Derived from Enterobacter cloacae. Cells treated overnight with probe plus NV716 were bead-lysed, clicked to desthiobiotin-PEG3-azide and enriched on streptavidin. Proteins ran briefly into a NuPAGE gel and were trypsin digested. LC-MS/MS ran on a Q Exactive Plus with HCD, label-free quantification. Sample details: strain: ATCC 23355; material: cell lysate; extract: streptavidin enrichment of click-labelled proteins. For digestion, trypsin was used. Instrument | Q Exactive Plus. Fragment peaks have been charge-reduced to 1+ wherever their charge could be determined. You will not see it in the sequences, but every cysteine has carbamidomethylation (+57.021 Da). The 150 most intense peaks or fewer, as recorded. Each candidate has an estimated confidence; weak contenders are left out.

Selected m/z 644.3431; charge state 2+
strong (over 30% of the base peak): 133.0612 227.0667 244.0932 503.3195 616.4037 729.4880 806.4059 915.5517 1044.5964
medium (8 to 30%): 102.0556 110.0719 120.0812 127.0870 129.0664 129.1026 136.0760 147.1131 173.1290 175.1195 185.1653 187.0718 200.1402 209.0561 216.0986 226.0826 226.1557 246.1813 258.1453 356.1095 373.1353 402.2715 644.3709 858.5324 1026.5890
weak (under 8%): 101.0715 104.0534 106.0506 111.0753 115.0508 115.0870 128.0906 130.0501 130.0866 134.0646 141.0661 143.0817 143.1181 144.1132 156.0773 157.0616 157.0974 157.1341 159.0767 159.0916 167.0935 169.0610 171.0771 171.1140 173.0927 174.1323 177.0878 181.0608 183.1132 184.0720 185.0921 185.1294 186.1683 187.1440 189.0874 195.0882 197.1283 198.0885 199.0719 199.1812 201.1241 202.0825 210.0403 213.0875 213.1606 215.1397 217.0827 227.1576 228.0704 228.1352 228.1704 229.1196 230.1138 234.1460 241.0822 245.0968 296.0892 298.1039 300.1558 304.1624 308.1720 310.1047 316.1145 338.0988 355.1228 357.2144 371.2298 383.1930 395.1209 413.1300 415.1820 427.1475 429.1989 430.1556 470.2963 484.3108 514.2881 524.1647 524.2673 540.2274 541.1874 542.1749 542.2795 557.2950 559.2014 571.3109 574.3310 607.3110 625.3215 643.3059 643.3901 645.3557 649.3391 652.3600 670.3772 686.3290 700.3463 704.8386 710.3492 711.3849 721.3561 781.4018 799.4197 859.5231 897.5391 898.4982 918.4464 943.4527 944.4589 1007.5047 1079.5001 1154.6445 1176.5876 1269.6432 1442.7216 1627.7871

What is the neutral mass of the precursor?
The neutral mass is 1286.672 Da, from (m/z − 1.00728) × 2.

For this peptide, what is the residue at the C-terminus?
Lysine, i.e. K.

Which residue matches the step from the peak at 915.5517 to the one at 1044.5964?
Taking the difference yields 129.0447, in agreement with glutamate (E), residue mass 129.0426.

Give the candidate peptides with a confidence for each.
DQEGEIITGVVK (99%)

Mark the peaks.
imm. Q (101.0715), imm. E (102.0556), y1-H2O (129.1026), y1-NH3 (130.0866), int(TG-H2O) (141.0661), y1 (147.1131), int(GV) (157.0974), int(TG) (159.0767), int(EG-H2O) (169.0610), int(EG) (187.0718), int(IT-CO) (187.1440), int(IT-H2O) (197.1283), int(IT) (215.1397), a2 (216.0986), b2-H2O (226.0826), b2-NH3 (227.0667), b2-NH3 M+1 (228.0704), y2-H2O (228.1704), b2 (244.0932), b2 M+1 (245.0968), y2 (246.1813), int(TGV) (258.1453), int(EGE-H2O) (298.1039), int(GEI) (300.1558), int(EGE) (316.1145), b3-H2O (355.1228), b3-NH3 (356.1095), int(TGVV) (357.2144), int(ITGV) (371.2298), b3 (373.1353), y4 (402.2715), b4-NH3 (413.1300), int(EGEI) (429.1989), b4 (430.1556), y5 (503.3195), y10-NH3²⁺ (514.2881), b5-H2O (541.1874), b5-NH3 (542.1749), b5 (559.2014), y6 (616.4037), y7 (729.4880), y8 (858.5324), y9-H2O (897.5391), y9 (915.5517), y10-H2O (1026.5890), y10 (1044.5964), y11-H2O (1154.6445)

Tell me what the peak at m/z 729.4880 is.
m/z: 729.4880 | Ion: y7 | Description: the last 7 residues (IITGVVK), charge 1+

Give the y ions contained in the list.
y1, y2, y4, y5, y6, y7, y8, y9 and y10.

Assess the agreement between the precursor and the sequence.
From the calculated m/z, 644.3432, an error of -0.1 ppm follows.

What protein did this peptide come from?
Transcription termination/antitermination protein NusA (nusA, A0A144G781), residues 132 to 143 (other genes whose proteins hold it: 1).